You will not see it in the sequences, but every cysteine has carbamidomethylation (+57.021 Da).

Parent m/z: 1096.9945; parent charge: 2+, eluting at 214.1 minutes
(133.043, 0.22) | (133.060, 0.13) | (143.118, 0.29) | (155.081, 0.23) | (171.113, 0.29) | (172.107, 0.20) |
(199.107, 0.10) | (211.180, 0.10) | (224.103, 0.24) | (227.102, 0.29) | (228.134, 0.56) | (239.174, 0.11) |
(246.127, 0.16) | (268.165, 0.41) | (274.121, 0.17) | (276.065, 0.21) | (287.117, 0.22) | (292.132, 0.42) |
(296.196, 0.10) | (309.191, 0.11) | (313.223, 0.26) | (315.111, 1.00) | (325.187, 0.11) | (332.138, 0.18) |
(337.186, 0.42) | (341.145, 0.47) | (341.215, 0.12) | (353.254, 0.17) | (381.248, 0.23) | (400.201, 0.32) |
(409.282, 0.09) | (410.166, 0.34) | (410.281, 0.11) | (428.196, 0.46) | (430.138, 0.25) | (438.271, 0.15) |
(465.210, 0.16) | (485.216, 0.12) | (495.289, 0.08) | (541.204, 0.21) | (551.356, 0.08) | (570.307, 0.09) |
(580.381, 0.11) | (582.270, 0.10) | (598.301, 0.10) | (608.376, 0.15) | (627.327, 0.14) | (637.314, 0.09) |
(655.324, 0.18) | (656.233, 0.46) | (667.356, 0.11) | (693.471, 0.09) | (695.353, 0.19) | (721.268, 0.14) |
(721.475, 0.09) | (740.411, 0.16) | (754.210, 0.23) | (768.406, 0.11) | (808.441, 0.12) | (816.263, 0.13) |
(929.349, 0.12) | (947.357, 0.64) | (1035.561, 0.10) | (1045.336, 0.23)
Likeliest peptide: GLGLPGCIPGLLPENS(+79.97)MDCI
Estimated probability: 0.98
Modified residues: phosphorylation on S16
Formula: C90H150N23O32PS3
Calculated mass: 2191.9717 Da
Precursor error: +1.3 ppm
Bonds covered: 10 of 19
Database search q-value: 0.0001
Taxon: Homo sapiens
Neutral mass: 2191.974 Da
Stretches of unproven order: G1-L2, P9-L11, P13-D18, C19-I20
Matched peaks:
315.11 internal-PGC
947.36 y8-98
228.13 b3
341.15 internal-PEN
428.20 internal-LPGC
292.13 y2
268.17 internal-GLP
171.11 b2
143.12 a2
313.22 a4
381.25 internal-LGLP
1045.34 y8
754.21 internal-PENS(+79.97)MD
133.04 imm(C(cam))
655.32 b7
274.12 y2-18
740.41 a8
438.27 b5
627.33 a7
721.27 y6-98
341.22 b4
768.41 b8
325.19 internal-GLPG
582.27 internal-PGCIPG
1035.56 b11
637.31 b7-18
495.29 b6

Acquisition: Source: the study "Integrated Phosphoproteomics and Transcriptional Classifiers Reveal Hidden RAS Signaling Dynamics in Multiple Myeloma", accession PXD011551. The material is from Homo sapiens. Experimental condition: health: multiple myeloma; strain: MM.1S; extract: phosphopeptide enrichment (Fe3+-IMAC). The proteins had been digested by trypsin. Acquired on Q Exactive Plus with HCD.